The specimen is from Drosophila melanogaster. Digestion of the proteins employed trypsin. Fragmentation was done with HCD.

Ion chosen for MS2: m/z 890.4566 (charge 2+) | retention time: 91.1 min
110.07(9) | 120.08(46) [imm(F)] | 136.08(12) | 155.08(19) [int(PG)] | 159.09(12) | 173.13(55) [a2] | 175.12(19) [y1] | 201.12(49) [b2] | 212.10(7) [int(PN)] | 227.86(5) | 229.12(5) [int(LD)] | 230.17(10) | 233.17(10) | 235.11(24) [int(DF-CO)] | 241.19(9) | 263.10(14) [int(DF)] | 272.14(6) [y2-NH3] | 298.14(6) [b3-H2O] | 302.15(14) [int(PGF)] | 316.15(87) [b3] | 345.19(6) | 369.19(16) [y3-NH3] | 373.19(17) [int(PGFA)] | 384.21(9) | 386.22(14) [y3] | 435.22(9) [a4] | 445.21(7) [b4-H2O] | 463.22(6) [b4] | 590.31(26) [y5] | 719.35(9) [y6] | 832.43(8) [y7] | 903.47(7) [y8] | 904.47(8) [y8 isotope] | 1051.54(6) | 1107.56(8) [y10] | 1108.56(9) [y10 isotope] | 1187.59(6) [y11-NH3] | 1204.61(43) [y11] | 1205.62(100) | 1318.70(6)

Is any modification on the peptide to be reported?
No, none to report.

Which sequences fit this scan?
SLDFLPGFALEGFPNR 99%

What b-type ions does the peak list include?
b2, b3 and b4.

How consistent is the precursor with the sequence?
theoretical_mz=890.4569; error=-0.3 ppm.